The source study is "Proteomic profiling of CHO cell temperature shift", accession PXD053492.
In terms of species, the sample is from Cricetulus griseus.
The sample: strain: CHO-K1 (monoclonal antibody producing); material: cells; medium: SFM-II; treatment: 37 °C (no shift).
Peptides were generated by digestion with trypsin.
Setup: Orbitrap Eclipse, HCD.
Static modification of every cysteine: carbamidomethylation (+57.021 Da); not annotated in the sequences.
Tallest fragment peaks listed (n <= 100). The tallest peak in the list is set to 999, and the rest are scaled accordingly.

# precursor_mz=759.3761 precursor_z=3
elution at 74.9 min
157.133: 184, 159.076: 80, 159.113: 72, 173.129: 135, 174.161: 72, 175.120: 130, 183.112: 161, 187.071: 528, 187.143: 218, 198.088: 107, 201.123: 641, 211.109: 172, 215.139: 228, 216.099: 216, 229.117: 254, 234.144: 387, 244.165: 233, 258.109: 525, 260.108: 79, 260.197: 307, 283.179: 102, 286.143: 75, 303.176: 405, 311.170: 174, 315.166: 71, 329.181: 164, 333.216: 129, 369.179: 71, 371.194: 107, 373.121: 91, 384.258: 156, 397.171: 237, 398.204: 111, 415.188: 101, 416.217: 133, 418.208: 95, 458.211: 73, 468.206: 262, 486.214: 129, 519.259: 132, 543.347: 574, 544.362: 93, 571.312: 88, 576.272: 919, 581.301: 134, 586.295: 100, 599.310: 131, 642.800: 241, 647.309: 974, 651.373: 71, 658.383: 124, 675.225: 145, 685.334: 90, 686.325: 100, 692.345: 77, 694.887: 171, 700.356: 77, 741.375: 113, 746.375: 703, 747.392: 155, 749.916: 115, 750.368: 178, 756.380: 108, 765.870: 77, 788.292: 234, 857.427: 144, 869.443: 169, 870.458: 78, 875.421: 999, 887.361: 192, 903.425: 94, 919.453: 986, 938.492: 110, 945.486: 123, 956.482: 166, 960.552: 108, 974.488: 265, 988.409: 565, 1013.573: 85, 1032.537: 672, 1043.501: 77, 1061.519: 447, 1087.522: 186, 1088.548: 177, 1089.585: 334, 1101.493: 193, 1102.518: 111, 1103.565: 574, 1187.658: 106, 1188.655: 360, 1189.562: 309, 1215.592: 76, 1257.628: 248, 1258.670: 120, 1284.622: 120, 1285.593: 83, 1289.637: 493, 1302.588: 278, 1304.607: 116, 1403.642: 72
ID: ALKAPCDLSMQSVEVAGTDGAR, 90%
Modifications: only the fixed ones | Formula: C93H158N28O34S2 | Mass error: +5.6 ppm | Bond coverage: 15 of 21 | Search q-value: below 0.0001
Labelled peaks:
a2+ 157.133
y1+ 175.120
y3+ 303.176
int. QSV 315.166
int. VAGT 329.181
b4+ 384.258
y4+ 418.208
y5+ 519.259
y6+ 576.272
y12-H2O++ 586.295
b12-H2O++ 642.800
y7+ 647.309
b13-H2O++ 692.345
y8+ 746.375
b7+ 756.380
b14++ 765.870
y9-H2O+ 857.427
b8+ 869.443
y9+ 875.421
b9-H2O+ 938.492
b9+ 956.482
y10+ 974.488
y11-H2O+ 1043.501
y11+ 1061.519
b10+ 1087.522
y12+ 1189.562
b11+ 1215.592
b12-H2O+ 1284.622
b12-NH3+ 1285.593
y13-H2O+ 1302.588